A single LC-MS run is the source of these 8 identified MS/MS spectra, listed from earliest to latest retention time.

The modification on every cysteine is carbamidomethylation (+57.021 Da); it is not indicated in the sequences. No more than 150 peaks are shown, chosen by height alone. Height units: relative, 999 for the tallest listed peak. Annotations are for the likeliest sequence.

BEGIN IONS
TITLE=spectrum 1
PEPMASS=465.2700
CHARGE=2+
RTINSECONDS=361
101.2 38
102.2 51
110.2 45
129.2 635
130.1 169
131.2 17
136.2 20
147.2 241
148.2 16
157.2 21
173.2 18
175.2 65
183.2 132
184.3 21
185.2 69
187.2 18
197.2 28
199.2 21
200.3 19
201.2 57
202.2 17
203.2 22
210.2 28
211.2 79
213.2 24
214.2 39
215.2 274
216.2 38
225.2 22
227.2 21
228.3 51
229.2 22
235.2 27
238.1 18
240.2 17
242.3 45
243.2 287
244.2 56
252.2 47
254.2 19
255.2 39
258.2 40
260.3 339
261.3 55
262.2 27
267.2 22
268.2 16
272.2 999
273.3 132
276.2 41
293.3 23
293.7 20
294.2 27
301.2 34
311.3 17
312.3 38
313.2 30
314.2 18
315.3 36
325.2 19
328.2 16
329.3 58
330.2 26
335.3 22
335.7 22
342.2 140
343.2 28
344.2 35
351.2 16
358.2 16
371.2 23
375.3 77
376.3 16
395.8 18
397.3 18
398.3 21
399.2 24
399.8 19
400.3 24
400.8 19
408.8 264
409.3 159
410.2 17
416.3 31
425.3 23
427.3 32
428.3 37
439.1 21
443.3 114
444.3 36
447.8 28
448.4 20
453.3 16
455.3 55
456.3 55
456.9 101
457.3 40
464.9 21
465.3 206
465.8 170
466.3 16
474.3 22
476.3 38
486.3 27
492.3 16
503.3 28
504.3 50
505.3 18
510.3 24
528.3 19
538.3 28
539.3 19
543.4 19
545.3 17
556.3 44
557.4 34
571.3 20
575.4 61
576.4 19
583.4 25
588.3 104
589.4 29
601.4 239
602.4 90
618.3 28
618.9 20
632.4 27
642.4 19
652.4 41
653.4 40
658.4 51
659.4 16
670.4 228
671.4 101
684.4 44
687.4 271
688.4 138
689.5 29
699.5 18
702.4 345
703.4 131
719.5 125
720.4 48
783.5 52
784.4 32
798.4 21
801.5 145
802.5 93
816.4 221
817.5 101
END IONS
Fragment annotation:
* 101.2 = a1
* 129.2 = y1-H2O
* 147.2 = y1
* 210.2 = b2-H2O
* 211.2 = b2-NH3
* 228.3 = b2
* 242.3 = y2-H2O
* 243.2 = y2-NH3
* 260.3 = y2
* 312.3 = b3-NH3
* 329.3 = b3
* 375.3 = y3
* 376.3 = y3 13C
* 409.3 = b4-NH3
* 410.2 = b4-NH3 13C
* 486.3 = y4-H2O
* 504.3 = y4
* 505.3 = y4 13C
* 538.3 = b5-NH3
* 601.4 = y5
* 602.4 = y5 13C
* 652.4 = b6-H2O
* 670.4 = b6
* 671.4 = b6 13C
* 684.4 = y6-H2O
* 702.4 = y6
* 703.4 = y6 13C
* 801.5 = y7
* 802.5 = y7 13C
Candidates, best first:
1) KVTPEDLK: high, 99%
Formula: C41H72N10O14 | Error: +2.7 ppm | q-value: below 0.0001 | Stretches of unproven order: none

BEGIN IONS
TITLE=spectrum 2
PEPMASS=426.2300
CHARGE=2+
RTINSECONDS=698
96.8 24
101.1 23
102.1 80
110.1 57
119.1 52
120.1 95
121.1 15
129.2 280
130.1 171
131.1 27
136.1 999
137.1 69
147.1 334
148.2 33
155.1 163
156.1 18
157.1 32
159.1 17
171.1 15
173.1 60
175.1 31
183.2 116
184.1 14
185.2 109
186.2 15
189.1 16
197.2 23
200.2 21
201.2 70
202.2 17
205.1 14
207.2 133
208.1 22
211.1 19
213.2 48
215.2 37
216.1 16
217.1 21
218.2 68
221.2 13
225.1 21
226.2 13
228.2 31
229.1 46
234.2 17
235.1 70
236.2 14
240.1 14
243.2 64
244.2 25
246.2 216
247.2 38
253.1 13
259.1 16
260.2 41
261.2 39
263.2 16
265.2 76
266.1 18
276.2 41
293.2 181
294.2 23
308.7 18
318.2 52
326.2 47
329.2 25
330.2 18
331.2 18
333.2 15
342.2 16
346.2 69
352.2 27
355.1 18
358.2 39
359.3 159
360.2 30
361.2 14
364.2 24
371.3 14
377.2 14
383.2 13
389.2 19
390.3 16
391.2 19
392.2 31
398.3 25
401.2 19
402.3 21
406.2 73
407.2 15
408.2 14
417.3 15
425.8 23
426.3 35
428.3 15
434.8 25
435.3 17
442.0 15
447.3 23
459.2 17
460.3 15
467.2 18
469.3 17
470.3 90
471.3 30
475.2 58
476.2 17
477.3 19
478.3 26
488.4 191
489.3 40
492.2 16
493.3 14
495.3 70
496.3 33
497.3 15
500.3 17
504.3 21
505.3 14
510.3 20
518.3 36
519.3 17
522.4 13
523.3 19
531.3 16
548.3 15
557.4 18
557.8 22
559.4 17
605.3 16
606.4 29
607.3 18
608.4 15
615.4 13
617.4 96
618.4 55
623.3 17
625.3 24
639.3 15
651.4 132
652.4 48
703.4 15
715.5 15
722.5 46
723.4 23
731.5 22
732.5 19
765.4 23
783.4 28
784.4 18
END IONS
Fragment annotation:
* 102.1 = a1
* 129.2 = y1-H2O
* 136.1 = immonium Y
* 147.1 = y1
* 173.1 = a2
* 183.2 = b2-H2O
* 201.2 = b2
* 228.2 = y2-H2O
* 246.2 = y2
* 346.2 = b3-H2O
* 359.3 = y3
* 360.2 = y3 13C
* 364.2 = b3
* 470.3 = y4-H2O
* 475.2 = b4-H2O
* 476.2 = b4-H2O 13C
* 488.4 = y4
* 489.3 = y4 13C
* 606.4 = b5
* 651.4 = y5
* 652.4 = y5 13C
* 722.5 = y6
* 723.4 = y6 13C
Candidates, best first:
1) EAYEIVK: high, 99%
Formula: C39H62N8O13 | Error: +2.1 ppm | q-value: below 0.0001 | Stretches of unproven order: none

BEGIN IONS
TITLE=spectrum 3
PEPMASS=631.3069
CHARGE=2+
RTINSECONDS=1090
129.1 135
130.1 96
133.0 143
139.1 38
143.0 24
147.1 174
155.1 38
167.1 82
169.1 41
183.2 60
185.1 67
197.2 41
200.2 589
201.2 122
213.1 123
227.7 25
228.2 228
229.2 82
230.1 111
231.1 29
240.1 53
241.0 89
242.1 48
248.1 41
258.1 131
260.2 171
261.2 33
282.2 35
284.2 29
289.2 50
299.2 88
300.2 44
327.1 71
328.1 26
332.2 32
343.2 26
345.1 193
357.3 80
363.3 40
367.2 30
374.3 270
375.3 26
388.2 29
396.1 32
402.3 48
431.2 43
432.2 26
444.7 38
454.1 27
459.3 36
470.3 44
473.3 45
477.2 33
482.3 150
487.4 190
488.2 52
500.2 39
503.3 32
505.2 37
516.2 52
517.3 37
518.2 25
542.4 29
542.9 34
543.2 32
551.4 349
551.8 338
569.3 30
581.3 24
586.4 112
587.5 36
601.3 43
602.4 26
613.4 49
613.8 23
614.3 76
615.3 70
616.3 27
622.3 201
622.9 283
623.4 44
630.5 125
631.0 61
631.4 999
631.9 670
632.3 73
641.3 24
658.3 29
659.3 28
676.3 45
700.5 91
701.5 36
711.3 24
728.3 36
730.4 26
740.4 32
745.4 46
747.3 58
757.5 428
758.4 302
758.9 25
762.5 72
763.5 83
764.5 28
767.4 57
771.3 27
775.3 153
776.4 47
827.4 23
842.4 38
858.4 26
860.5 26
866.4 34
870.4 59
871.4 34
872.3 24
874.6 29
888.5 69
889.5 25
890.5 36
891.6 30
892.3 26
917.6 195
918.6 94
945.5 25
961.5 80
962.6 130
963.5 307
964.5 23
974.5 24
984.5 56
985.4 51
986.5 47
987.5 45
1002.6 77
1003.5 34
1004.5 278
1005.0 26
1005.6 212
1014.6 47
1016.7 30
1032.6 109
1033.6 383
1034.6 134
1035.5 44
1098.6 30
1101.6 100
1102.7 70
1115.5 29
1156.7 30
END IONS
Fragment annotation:
* 129.1 = y1-H2O
* 133.0 = a1
* 147.1 = y1
* 230.1 = a2
* 240.1 = b2-H2O
* 258.1 = b2
* 260.2 = y2
* 327.1 = b3-H2O
* 345.1 = b3
* 357.3 = y3-NH3
* 374.3 = y3
* 375.3 = y3 13C
* 470.3 = y4-NH3
* 477.2 = a4
* 487.4 = y4
* 488.2 = y4 13C
* 505.2 = b4
* 551.4 = y10 2+
* 586.4 = y5
* 587.5 = y5 13C
* 622.3 = prec-H2O 2+
* 658.3 = b6-H2O
* 676.3 = b6
* 700.5 = y6
* 701.5 = y6 13C
* 747.3 = a7
* 757.5 = y7
* 775.3 = b7
* 776.4 = b7 13C
* 870.4 = b8-H2O
* 888.5 = b8
* 889.5 = b8 13C
* 917.6 = y8
* 918.6 = y8 13C
* 984.5 = b9-H2O
* 1002.6 = b9
* 1003.5 = b9 13C
* 1004.5 = y9
* 1098.6 = b10-NH3
* 1101.6 = y10
* 1102.7 = y10 13C
* 1115.5 = b10
Candidates, best first:
1) CPSCGNVLNLK: high, 99%
Formula: C51H88N16O17S2 | Error: +3.0 ppm | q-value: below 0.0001 | Stretches of unproven order: none

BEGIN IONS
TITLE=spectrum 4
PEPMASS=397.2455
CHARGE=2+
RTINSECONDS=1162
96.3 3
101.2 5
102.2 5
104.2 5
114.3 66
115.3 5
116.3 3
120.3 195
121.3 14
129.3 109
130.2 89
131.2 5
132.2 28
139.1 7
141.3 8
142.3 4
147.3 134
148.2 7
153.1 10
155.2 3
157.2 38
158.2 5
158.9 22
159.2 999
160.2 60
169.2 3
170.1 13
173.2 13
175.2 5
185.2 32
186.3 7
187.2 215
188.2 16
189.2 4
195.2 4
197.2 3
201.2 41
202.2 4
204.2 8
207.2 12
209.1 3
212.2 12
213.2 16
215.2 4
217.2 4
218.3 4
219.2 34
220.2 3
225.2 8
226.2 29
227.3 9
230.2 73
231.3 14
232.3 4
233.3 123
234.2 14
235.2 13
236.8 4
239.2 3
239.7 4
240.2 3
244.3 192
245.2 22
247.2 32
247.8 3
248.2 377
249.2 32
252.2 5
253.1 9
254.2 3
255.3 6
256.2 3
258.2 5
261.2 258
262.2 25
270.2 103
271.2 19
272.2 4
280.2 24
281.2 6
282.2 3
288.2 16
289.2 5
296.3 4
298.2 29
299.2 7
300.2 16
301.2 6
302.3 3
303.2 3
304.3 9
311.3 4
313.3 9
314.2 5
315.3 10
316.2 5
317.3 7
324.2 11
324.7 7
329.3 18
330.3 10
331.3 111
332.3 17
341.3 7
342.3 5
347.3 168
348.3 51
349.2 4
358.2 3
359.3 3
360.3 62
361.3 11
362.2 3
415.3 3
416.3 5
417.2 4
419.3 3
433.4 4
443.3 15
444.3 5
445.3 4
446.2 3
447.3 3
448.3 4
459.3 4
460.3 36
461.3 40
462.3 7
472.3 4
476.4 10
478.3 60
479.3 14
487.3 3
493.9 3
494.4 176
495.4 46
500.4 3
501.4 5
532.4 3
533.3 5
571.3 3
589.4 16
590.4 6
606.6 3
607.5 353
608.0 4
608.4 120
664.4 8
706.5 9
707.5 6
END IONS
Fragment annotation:
* 120.3 = immonium F
* 129.3 = y1-H2O
* 147.3 = y1
* 159.2 = a2
* 187.2 = b2
* 230.2 = y2-H2O
* 248.2 = y2
* 347.3 = y3
* 494.4 = y4
* 495.4 = y4 13C
* 607.5 = y5
Candidates, best first:
1) SVLFVTK: high, 99%
Formula: C38H64N8O10 | Error: +2.4 ppm | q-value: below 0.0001 | Stretches of unproven order: S1-V2

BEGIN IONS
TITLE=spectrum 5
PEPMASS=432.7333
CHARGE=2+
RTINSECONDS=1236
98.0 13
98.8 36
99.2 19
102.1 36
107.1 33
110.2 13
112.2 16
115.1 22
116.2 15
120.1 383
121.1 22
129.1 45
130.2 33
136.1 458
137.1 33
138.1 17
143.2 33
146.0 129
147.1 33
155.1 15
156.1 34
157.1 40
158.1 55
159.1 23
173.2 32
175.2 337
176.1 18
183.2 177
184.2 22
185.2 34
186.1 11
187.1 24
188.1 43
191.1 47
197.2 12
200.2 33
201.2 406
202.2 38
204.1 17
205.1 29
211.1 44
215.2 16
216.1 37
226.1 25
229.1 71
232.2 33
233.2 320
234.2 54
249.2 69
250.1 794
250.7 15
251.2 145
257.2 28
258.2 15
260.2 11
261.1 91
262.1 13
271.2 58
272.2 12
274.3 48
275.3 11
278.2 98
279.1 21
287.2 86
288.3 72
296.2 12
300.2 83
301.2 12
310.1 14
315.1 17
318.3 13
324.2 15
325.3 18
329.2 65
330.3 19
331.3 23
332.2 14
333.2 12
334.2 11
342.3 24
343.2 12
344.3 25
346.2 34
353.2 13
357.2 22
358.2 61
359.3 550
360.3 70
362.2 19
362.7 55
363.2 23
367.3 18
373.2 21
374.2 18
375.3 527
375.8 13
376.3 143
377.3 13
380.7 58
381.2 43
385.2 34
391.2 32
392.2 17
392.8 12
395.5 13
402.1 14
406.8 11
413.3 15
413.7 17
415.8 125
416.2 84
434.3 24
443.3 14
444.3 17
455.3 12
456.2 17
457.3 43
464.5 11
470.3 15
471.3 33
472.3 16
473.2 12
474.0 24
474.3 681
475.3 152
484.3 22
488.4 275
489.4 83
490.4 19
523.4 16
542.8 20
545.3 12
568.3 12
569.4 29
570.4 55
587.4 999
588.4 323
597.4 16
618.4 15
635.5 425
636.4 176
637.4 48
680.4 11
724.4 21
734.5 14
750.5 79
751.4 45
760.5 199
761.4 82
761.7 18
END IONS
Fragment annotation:
* 136.1 = immonium Y
* 157.1 = y1-H2O
* 158.1 = y1-NH3
* 175.2 = y1
* 250.1 = a2
* 261.1 = b2-NH3
* 278.2 = b2
* 288.3 = y2
* 342.3 = y3-NH3
* 359.3 = y3
* 360.3 = y3 13C
* 363.2 = a3
* 373.2 = b3-H2O
* 391.2 = b3
* 457.3 = y4-NH3
* 474.3 = y4
* 475.3 = y4 13C
* 569.4 = y5-H2O
* 570.4 = y5-NH3
* 587.4 = y5
* 588.4 = y5 13C
* 750.5 = y6
* 751.4 = y6 13C
Candidates, best first:
1) NYLDAIR: high, 99%
Formula: C38H61N11O12 | Error: +2.2 ppm | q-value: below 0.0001 | Stretches of unproven order: none

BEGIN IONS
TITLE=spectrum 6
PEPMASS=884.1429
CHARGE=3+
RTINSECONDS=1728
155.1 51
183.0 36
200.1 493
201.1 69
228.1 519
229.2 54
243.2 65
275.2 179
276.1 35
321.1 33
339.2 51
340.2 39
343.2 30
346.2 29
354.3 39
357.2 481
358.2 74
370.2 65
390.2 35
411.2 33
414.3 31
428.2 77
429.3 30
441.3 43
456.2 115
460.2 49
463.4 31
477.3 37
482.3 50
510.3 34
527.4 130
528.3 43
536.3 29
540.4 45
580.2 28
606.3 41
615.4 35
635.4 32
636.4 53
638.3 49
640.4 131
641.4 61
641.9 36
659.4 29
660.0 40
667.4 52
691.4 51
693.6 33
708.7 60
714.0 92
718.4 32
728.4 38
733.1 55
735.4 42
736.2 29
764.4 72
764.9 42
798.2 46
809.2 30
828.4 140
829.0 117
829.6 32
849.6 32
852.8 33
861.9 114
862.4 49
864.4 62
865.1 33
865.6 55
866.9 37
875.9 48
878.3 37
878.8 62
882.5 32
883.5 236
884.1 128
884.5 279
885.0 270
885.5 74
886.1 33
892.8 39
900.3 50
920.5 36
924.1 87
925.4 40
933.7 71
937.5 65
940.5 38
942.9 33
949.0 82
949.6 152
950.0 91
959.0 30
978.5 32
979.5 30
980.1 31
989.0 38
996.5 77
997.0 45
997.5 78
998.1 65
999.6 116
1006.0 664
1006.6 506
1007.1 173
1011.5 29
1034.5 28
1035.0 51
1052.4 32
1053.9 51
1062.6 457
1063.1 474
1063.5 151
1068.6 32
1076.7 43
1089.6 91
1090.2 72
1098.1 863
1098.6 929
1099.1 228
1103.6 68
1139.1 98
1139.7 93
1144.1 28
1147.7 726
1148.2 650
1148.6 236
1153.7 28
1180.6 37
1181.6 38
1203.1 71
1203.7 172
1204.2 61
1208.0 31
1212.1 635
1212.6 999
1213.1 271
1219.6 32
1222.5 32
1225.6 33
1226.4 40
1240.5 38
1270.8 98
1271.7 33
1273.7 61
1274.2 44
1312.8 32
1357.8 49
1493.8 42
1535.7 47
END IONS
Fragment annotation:
* 200.1 = a2
* 228.1 = b2
* 275.2 = y2
* 357.2 = b3
* 358.2 = b3 13C
* 390.2 = y3
* 456.2 = b4
* 477.3 = y4
* 527.4 = b5
* 528.3 = b5 13C
* 606.3 = y5
* 640.4 = b6
* 641.4 = b6 13C
* 714.0 = y12 2+
* 735.4 = y6
* 828.4 = y14 2+ or b15-H2O 2+
* 864.4 = y7
* 949.0 = y16 2+
* 1006.0 = y17 2+
* 1062.6 = y18 2+
* 1089.6 = y19-NH3 2+ or y19-H2O 2+
* 1098.1 = y19 2+
* 1139.1 = y20-NH3 2+ or y20-H2O 2+
* 1147.7 = y20 2+
* 1212.6 = y21 2+
* 1270.8 = y11
* 1271.7 = y11 13C
Candidates, best first:
1) NLEVAINQIQTRPPVIEEESDKK: high, 99%
Formula: C114H192N32O40 | Error: +3.6 ppm | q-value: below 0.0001 | Stretches of unproven order: N1-L2, Q8-T11, P13-I16

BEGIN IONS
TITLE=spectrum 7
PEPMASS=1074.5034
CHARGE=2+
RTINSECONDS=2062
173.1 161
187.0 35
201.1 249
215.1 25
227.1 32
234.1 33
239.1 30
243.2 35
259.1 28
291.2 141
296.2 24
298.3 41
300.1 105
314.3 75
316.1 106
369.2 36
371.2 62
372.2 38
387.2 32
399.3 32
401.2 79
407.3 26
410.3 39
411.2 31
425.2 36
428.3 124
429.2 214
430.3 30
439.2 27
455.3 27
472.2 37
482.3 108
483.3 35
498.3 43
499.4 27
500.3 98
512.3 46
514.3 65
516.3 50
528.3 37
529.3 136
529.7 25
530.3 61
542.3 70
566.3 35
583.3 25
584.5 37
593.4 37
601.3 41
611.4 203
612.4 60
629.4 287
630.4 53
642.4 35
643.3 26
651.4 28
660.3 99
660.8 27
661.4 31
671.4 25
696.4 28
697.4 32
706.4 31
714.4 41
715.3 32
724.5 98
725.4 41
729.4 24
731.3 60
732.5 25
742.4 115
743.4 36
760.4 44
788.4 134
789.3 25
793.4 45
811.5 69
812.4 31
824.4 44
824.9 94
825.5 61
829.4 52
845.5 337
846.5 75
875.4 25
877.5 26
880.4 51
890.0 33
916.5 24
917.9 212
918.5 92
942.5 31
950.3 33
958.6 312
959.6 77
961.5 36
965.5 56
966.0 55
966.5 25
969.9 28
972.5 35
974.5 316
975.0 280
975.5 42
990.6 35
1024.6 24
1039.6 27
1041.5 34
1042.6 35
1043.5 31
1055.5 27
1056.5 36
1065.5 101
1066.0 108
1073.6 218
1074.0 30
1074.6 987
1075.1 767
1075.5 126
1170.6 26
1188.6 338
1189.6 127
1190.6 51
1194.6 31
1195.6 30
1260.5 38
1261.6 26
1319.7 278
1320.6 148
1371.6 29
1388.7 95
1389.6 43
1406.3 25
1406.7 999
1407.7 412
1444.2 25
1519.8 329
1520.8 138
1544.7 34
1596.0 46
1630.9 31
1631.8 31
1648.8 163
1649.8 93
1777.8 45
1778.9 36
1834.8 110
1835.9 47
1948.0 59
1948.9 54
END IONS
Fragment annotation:
* 173.1 = a2
* 201.1 = b2
* 234.1 = y2
* 291.2 = y3
* 296.2 = b3-H2O
* 314.3 = b3
* 371.2 = b4
* 410.3 = y4-H2O
* 428.3 = y4
* 472.2 = a5
* 482.3 = b5-H2O
* 483.3 = b5-H2O 13C
* 500.3 = b5
* 512.3 = y5-NH3
* 529.3 = y5
* 601.3 = a6
* 611.4 = b6-H2O
* 629.4 = b6
* 630.4 = b6 13C
* 642.4 = y6-H2O
* 660.3 = y6 or y13 2+
* 724.5 = b7-H2O
* 731.3 = y7
* 732.5 = y7 13C
* 742.4 = b7
* 743.4 = b7 13C
* 760.4 = y15 2+
* 788.4 = y8
* 789.3 = y8 13C
* 811.5 = b8-H2O
* 812.4 = b8-H2O 13C
* 824.9 = y16 2+
* 829.4 = b8
* 845.5 = y9
* 846.5 = y9 13C
* 917.9 = y18 2+
* 942.5 = b9-H2O
* 958.6 = y10
* 959.6 = y10 13C
* 974.5 = y19 2+
* 1055.5 = y11-H2O
* 1056.5 = y11-NH3
* 1065.5 = prec-H2O 2+
* 1170.6 = y12-H2O
* 1188.6 = y12
* 1189.6 = y12 13C
* 1319.7 = y13
* 1320.6 = y13 13C
* 1388.7 = y14-H2O
* 1406.7 = y14
* 1407.7 = y14 13C
* 1519.8 = y15
* 1520.8 = y15 13C
* 1630.9 = y16-H2O
* 1648.8 = y16
* 1649.8 = y16 13C
* 1777.8 = y17
* 1778.9 = y17 13C
* 1834.8 = y18
* 1835.9 = y18 13C
* 1948.0 = y19
* 1948.9 = y19 13C
Candidates, best first:
1) TVLGEEISMDDLGGAMTHGSK: high, 99%
Formula: C88H146N24O34S2 | Error: +2.2 ppm | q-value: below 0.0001 | Stretches of unproven order: T1-V2, A15-M16, S20-K21

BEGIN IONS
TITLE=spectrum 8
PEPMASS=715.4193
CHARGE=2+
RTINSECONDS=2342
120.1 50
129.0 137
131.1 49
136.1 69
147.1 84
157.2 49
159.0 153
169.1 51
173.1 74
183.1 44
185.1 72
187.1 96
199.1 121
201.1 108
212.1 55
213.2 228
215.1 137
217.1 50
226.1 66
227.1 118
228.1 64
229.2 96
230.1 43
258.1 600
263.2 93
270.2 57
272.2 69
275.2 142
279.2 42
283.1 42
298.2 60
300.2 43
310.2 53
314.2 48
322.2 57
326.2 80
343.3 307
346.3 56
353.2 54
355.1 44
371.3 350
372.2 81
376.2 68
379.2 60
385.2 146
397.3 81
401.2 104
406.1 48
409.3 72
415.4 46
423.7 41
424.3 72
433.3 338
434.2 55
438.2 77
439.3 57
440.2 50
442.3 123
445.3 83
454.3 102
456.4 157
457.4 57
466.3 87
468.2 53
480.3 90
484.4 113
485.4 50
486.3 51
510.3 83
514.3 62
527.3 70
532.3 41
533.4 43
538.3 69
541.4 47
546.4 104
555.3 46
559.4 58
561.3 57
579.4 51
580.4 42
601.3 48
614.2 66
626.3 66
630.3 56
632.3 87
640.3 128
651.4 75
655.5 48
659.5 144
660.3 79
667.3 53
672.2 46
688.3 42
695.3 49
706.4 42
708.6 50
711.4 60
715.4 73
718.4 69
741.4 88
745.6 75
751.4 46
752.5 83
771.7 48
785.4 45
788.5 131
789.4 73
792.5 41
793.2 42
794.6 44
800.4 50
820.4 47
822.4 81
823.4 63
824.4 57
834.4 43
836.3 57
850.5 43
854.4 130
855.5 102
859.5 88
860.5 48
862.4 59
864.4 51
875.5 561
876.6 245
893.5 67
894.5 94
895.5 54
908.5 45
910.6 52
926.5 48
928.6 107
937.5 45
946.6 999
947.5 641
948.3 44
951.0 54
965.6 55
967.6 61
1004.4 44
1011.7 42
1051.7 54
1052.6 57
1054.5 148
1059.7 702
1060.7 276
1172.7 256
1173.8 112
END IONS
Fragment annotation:
* 131.1 = a2
* 147.1 = y1
* 159.0 = b2
* 201.1 = y2-NH3
* 258.1 = b3
* 275.2 = y3
* 343.3 = a4
* 346.3 = y4
* 353.2 = b4-H2O
* 371.3 = b4
* 372.2 = b4 13C
* 433.3 = y5
* 434.2 = y5 13C
* 456.4 = a5
* 466.3 = b5-H2O
* 484.4 = b5
* 485.4 = b5 13C
* 546.4 = y6
* 555.3 = b6
* 659.5 = y7
* 660.3 = y7 13C
* 788.5 = y8
* 789.4 = y8 13C
* 875.5 = y9
* 876.6 = y9 13C
* 928.6 = y10-H2O
* 946.6 = y10
* 947.5 = y10 13C
* 1059.7 = y11
* 1060.7 = y11 13C
* 1172.7 = y12
* 1173.8 = y12 13C
Candidates, best first:
1) TGVLLASELISAGAK: high, 99%
Formula: C63H112N16O21 | Error: +3.7 ppm | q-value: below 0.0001 | Stretches of unproven order: T1-G2, G13-A14

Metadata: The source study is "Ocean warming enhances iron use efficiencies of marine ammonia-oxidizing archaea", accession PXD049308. This one is from Nitrosopumilus maritimus SCM1. Sample conditions: strain: SCM1; material: whole cells; medium: trace metal clean medium with 1 mM ammonia. The proteins were cleaved with trypsin. Mass spectrometer: Orbitrap Fusion. Fragment tolerance: 0.5 m/z.